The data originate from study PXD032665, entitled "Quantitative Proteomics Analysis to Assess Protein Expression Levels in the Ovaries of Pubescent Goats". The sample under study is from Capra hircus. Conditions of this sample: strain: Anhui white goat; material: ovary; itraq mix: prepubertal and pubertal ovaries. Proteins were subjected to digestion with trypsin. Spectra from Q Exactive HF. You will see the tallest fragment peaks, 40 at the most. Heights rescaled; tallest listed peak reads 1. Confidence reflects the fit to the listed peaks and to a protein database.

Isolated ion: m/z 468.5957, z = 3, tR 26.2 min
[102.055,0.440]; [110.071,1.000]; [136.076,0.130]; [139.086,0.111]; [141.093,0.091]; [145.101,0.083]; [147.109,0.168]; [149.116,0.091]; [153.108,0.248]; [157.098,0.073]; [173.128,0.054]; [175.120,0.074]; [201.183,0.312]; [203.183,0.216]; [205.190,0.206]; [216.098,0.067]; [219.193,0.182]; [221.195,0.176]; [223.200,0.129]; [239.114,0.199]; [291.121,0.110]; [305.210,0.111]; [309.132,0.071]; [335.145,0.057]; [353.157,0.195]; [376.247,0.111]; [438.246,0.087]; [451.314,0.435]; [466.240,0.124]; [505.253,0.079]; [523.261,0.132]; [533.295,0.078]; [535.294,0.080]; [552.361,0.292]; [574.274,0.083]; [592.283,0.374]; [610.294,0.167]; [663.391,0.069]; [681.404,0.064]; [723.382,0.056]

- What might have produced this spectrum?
  #1 HTNLGSLETK(itraq8) [99%]

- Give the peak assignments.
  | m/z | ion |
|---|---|
| 102.06 | immonium E |
| 110.07 | immonium H |
| 216.10 | internal-TN |
| 239.11 | b(2)+ |
| 305.21 | cleaved tag |
| 335.15 | b(3)-H2O+ |
| 353.16 | b(3)+ |
| 438.25 | a(4)+ |
| 451.31 | y(1)+ |
| 466.24 | b(4)+ |
| 505.25 | b(5)-H2O+ |
| 523.26 | b(5)+ |
| 552.36 | y(2)+ |
| 592.28 | b(6)-H2O+ |
| 610.29 | b(6)+ |
| 663.39 | y(3)-H2O+ |
| 681.40 | y(3)+ |
| 723.38 | b(7)+ |

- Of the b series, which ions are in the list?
  b2, b3, b4, b5, b6 and b7.

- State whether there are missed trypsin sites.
  None.

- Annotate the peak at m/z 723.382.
  The ion b(7)+ gives the peak at m/z 723.382; it corresponds to the first 7 residues (HTNLGSL), charge 1+.